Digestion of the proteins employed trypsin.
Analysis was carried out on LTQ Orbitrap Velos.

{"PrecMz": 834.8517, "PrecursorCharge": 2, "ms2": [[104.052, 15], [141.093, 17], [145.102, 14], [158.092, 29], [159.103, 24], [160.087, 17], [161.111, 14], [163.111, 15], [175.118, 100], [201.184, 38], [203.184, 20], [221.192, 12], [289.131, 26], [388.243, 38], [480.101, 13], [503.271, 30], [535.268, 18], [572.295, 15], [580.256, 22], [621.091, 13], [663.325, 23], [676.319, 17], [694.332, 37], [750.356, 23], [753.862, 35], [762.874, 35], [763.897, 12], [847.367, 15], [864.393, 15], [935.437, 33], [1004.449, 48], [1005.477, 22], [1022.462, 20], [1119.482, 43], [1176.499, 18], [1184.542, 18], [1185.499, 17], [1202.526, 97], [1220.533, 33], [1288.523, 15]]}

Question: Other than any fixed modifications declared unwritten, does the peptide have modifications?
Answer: Yes, as follows: an iTRAQ 8-plex tag on the N-terminus, oxidation on M1 and phosphorylation on S3.

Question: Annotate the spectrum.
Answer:
175.12 y1
535.27 y5
663.33 y7
750.36 y8
864.39 y9
935.44 y10
158.09 y1-NH3
289.13 y2-NH3
847.37 y9-NH3
1004.45 y11-H3PO4
1119.48 y12-H3PO4
104.05 imm. M

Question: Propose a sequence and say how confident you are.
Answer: (itraq8)-M(ox)DS(ph)ANSGAASAMR (almost certain)

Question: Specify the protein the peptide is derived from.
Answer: Uncharacterized protein (PTTT1_LOCUS54551, A0A8J9X7T0), residues 112 to 124.

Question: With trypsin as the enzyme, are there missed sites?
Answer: Count: 0.

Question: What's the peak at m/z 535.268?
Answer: The identity of the m/z 535.268 peak is y5: the last 5 residues (ASAMR), charge 1+.